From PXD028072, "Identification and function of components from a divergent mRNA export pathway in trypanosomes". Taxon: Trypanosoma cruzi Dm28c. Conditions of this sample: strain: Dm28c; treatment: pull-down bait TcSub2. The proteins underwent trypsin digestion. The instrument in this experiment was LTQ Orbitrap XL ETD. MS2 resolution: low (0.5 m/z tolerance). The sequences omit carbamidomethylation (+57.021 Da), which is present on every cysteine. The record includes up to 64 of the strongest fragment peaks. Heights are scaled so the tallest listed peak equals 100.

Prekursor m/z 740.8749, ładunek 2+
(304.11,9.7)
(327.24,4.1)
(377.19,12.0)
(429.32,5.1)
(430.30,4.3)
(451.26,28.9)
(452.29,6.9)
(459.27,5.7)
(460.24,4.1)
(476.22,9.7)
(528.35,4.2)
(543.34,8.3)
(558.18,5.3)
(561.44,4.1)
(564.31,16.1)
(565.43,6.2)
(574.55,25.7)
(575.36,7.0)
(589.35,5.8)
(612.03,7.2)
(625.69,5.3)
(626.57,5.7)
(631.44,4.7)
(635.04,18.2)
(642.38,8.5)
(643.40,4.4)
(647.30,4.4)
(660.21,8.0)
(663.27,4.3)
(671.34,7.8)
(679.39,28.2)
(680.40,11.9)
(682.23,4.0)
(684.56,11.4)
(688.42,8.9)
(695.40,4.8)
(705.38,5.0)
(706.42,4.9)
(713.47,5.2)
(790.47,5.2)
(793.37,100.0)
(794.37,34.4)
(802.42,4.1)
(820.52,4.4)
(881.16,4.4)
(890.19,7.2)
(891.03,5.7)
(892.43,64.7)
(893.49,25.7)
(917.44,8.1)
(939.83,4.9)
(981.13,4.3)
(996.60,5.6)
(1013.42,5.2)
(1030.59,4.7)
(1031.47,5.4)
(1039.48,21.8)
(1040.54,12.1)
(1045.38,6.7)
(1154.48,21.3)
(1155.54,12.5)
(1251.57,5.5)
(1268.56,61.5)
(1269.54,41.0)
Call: IVNS(fo)FVNDLFER
Match confidence: probable
Mods: formylation on S4 | Chemical formula: C67H101N17O21 | Theoretical neutral mass: 1479.7358 Da | Intensity explained: 73% | Precursor neutral mass: 1479.735 Da | Order taken from the database: E11-R12
Peak assignments: y2 304.11, b3 327.24, y3 451.26, y3 iso1 452.29, a5 561.44, y4 564.31, y4 iso1 565.43, b5 589.35, y10^2 635.04, b6-NH3 671.34, y5 679.39, y5 iso1 680.40, y11^2 684.56, b6 688.42, y6 793.37, y6 iso1 794.37, b7 802.42, y7 892.43, y7 iso1 893.49, b8 917.44, b9-NH3 1013.42, b9 1030.59, y8 1039.48, y8 iso1 1040.54, y9 1154.48, y9 iso1 1155.54, y10-NH3 1251.57, y10 1268.56, y10 iso1 1269.54